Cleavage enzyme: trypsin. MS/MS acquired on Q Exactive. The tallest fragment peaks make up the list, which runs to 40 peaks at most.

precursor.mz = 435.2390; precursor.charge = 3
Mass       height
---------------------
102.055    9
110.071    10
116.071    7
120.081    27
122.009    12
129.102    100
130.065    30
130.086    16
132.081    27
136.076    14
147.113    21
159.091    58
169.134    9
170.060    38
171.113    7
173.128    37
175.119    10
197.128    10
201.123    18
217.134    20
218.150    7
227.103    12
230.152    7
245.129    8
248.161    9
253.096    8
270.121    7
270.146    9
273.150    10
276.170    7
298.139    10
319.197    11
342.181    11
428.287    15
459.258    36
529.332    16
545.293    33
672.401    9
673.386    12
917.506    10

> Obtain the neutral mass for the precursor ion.
Result 1302.695 Da; calc: (m/z − 1.00728) × 3.

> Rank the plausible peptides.
WTVPFKPEATK (confidence 0.99)

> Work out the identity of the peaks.
mz,ion
102.055,immonium E
116.071,y2-17(2+)
120.081,immonium F
129.102,y1-18
130.086,y1-17
147.113,y1
159.091,immonium W
230.152,y2-18
248.161,y2
270.121,b2-18
273.150,y5(2+)
298.139,internal PEA
319.197,y3
459.258,y8(2+)
545.293,y5
673.386,y6
917.506,y8

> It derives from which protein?
Serine protease inhibitor 3/4 isoform X1 (LOC103518206, A0A3Q0JCE8), residues 152 to 162 (shared; other genes: 1).